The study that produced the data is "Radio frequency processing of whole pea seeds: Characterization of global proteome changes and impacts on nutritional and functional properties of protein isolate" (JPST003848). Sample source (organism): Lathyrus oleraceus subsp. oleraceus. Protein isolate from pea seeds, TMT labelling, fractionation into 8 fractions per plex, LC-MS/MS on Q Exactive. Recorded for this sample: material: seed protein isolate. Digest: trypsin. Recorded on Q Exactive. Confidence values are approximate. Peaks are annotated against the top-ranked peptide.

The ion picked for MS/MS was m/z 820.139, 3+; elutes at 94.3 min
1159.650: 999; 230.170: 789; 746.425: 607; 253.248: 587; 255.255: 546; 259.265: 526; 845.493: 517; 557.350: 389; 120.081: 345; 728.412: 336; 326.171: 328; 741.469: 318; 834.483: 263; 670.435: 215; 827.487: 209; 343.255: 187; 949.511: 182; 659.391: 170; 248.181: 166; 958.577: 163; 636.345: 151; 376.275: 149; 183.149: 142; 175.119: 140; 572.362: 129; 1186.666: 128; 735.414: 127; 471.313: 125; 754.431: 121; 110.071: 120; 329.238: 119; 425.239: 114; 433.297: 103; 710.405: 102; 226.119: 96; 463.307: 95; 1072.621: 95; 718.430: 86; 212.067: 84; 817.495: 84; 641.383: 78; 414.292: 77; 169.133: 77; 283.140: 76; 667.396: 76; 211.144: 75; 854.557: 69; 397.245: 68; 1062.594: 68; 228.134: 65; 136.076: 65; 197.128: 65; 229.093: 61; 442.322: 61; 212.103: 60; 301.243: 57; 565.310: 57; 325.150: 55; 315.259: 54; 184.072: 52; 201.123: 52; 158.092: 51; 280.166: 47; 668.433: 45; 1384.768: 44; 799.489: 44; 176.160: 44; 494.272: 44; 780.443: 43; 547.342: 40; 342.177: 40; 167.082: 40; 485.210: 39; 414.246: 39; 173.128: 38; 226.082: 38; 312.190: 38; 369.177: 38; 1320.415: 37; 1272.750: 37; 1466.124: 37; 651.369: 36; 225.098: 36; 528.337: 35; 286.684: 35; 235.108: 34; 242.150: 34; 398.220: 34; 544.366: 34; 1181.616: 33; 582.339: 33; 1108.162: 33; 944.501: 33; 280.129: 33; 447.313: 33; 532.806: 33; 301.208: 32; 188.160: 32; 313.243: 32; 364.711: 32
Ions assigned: y6 (636.345); y7 (735.414); y8 (834.483); y9 (949.511); y10 (1062.594); y11 (1159.650); b1 (343.255); b2 (414.292); b3 (471.313); b4 (572.362); b5 (659.391); b6 (746.425); b7 (845.493); b8 (958.577); b9 (1072.621); b10 (1186.666); y2-H2O (228.134); b5-H2O (641.383); b6-H2O (728.412); b7-H2O (827.487); a1 (315.259); a4 (544.366); a6 (718.430); a7 (817.495); internal-VAA (242.150); internal-PLD (326.171); internal-INN (342.177); internal-PLDV (425.239); immonium F (120.081); cleaved tag (230.170)
Sequence: [+229.1629]-LAGTSSVINNLPLDVVAATFNL
Est. probability: 0.90
Mods: a TMT 6/10/11-plex tag on the N-terminus
Molecular formula: C108[13C]4H185N26[15N]O34
Calculated monoisotopic mass: 2457.3682 Da
Intensity explained: 51%
Backbone bonds with an ion: 16 of 21
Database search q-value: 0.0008
Neutral mass: 2457.395 Da
Specificity: one end was not made by the enzyme
Residues the ladder does not order: A17-L22